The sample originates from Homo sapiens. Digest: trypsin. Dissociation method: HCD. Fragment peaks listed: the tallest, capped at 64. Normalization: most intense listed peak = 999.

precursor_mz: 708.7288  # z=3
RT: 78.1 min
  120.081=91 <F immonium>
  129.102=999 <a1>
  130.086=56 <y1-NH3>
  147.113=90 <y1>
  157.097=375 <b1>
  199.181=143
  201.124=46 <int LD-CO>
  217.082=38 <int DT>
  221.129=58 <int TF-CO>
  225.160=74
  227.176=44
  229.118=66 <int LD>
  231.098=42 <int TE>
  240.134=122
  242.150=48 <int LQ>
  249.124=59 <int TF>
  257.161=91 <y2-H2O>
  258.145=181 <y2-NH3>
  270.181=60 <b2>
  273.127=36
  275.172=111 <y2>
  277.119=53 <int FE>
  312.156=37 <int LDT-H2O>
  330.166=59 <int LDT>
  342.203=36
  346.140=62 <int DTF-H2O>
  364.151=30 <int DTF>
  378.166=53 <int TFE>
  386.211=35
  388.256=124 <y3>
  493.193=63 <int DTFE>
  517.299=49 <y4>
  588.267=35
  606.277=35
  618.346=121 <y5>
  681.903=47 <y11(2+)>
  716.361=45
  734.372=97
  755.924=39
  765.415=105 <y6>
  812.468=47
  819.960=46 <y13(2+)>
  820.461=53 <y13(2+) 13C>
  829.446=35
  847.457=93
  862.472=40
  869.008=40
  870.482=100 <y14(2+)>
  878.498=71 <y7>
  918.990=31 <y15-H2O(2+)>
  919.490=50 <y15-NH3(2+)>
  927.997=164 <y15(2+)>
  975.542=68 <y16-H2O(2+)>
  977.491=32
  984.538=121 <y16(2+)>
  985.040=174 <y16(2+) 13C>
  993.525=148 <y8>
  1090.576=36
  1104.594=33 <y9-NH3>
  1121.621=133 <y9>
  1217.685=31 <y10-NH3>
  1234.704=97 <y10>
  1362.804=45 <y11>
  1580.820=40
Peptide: [Carbamyl]-ILDTFEKLKDLFTELQK
Match probability: 0.99
Alternatives: none in contention
Mods: carbamylation on the N-terminus
Theoretical neutral mass: 2123.1514 Da
Bonds covered: 15 of 16
Species: Homo sapiens
Observed mass: 2123.165 Da
Order taken from the database: F5-E6